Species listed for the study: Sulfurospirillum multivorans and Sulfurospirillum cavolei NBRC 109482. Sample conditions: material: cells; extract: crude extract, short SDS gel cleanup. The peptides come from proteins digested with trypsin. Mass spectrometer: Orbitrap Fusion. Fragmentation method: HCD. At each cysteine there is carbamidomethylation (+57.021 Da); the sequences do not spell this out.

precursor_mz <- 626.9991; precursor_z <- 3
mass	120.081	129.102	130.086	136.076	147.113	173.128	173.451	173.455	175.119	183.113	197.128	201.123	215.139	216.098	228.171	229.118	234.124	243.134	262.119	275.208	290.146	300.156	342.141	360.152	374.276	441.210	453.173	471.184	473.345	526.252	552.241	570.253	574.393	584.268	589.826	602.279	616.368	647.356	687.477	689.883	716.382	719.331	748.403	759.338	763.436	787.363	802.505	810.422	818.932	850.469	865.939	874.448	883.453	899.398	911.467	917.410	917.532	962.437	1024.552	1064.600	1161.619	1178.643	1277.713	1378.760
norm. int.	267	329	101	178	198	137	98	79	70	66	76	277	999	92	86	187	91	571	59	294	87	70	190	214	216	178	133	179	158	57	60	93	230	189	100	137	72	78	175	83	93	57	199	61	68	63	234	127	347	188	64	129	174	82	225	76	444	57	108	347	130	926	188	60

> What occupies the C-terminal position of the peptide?
The residue is lysine (K).

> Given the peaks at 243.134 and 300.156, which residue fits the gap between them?
The residue mass of glycine (G) is 57.021, which matches the gap of 57.022.

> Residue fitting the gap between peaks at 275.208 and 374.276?
The peaks are 99.068 apart, matching valine (V) with residue mass 99.068.

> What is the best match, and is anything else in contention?
IEGSNTVNFDDLTVVKK, probability 0.99

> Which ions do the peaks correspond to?
147.113: y1
275.208: y2
374.276: y3
473.345: y4
574.393: y5
687.477: y6
802.505: y7
917.532: y8
1064.600: y9
1178.643: y10
589.826: y10^2+
1277.713: y11
1378.760: y12
689.883: y12^2+
818.932: y15^2+
883.453: y16^2+
243.134: b2
300.156: b3
602.279: b6
129.102: y1-H2O
130.086: y1-NH3
1161.619: y10-NH3
810.422: y15-NH3^2+
874.448: y16-H2O^2+
584.268: b6-H2O
215.139: a2
173.128: int TV-CO
183.113: int TV-H2O
201.123: int TV
216.098: int NT
228.171: int VK
229.118: int DL
234.124: int NF-CO
262.119: int NF
360.152: int GSNT
120.081: immonium F
Probably co-isolated: NRGEASSGASISFGEIGLK (3+), giving y6 616.368, b8 759.338, y7 763.436, y8 850.469, b10 917.410